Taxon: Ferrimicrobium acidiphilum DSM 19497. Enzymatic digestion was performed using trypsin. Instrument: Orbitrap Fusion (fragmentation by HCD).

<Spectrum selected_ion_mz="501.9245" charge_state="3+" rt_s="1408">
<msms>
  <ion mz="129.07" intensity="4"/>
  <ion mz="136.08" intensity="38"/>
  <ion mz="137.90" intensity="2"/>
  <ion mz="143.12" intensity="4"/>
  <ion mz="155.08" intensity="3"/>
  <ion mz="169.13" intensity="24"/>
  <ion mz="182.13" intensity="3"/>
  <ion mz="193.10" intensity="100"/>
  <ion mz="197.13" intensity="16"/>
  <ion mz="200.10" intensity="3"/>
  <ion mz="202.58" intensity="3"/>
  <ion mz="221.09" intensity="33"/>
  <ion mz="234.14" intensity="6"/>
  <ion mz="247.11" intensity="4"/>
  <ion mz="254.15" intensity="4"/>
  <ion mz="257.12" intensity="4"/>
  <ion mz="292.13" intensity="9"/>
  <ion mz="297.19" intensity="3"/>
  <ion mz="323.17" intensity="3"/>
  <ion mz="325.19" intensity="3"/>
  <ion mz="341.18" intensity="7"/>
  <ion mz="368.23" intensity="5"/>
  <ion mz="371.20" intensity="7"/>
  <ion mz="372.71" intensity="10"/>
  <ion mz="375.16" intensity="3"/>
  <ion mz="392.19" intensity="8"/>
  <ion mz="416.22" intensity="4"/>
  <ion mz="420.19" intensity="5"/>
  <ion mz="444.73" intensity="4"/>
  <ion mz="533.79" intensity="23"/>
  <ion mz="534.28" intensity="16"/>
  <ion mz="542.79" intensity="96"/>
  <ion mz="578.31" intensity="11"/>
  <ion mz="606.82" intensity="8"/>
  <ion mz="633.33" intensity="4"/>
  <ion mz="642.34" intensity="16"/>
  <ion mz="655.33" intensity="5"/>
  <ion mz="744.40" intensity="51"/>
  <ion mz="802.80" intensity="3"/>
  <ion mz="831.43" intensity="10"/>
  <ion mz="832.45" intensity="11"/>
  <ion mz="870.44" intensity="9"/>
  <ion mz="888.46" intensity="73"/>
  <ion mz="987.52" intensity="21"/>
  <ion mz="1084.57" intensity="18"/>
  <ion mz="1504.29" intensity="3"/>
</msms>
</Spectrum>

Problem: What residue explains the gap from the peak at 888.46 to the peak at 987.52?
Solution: gap=99.06; residue=valine (V); residue mass=99.07

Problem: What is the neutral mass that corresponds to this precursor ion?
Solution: 1502.752 Da [(m/z − 1.00728) × 3].

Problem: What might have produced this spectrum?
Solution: GYAGAPVGSPIYHSK
ID confidence: 0.99

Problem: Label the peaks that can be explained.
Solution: {"129.07": "internal-AG", "136.08": "immonium Y", "169.13": "internal-PV-CO", "193.10": "a(2)", "197.13": "internal-PV", "200.10": "internal-AGA", "221.09": "b(2)", "234.14": "y(2)", "254.15": "internal-PVG", "292.13": "b(3)", "325.19": "internal-GAPV", "341.18": "internal-PVGS", "371.20": "y(3)", "372.71": "y(6)^2+", "392.19": "a(5)", "416.22": "y(7)^2+", "420.19": "b(5)", "444.73": "y(8)^2+", "533.79": "y(10)-H2O^2+", "542.79": "y(10)^2+", "578.31": "y(11)^2+", "606.82": "y(12)^2+", "633.33": "y(13)-H2O^2+", "642.34": "y(13)^2+", "655.33": "b(8)-H2O", "744.40": "y(6)", "831.43": "y(7)", "870.44": "y(8)-H2O", "888.46": "y(8)", "987.52": "y(9)", "1084.57": "y(10)"}